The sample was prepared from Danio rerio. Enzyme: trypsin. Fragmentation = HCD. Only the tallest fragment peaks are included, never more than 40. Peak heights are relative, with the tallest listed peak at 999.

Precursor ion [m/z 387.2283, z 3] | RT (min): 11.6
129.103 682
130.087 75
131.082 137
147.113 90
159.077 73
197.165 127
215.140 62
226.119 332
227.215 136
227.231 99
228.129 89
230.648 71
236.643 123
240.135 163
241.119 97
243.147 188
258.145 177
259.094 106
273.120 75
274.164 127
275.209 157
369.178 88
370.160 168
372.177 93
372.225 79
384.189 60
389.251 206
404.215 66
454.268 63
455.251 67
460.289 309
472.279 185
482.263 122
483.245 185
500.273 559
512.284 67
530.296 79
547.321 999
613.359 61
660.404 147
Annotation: 129.103 is y_1-H2O | 130.087 is y_1-NH3 | 131.082 is SA-CO internal | 147.113 is y_1 | 159.077 is SA internal | 230.648 is y_4²⁺ | 240.135 is b_2-H2O | 241.119 is b_2-NH3 | 243.147 is NK internal | 258.145 is b_2 | 259.094 is EE internal | 273.120 is SAN internal | 274.164 is y_5²⁺ | 275.209 is y_2 | 369.178 is b_3-H2O | 370.160 is b_3-NH3 | 372.177 is EEI internal | 372.225 is y_3-NH3 | 389.251 is y_3 | 460.289 is y_4 | 472.279 is a_4 | 482.263 is b_4-H2O | 483.245 is b_4-NH3 | 500.273 is b_4 | 530.296 is y_5-NH3 | 547.321 is y_5 | 613.359 is b_5 | 660.404 is y_6
Interpretation: KEEILSANKK
Probability correct: 0.99
Precursor mass error: +1.9 ppm; Explained intensity: 81%; Backbone bonds with an ion: 7 of 9; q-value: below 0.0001; Source protein: Delta-1-pyrroline-5-carboxylate synthase (aldh18a1, A0A8M3B4R7); Position in protein: 403-412; Species: Danio rerio; Measured neutral mass: 1158.663 Da; Residues whose order the peaks leave open: K1-E2, E3-I4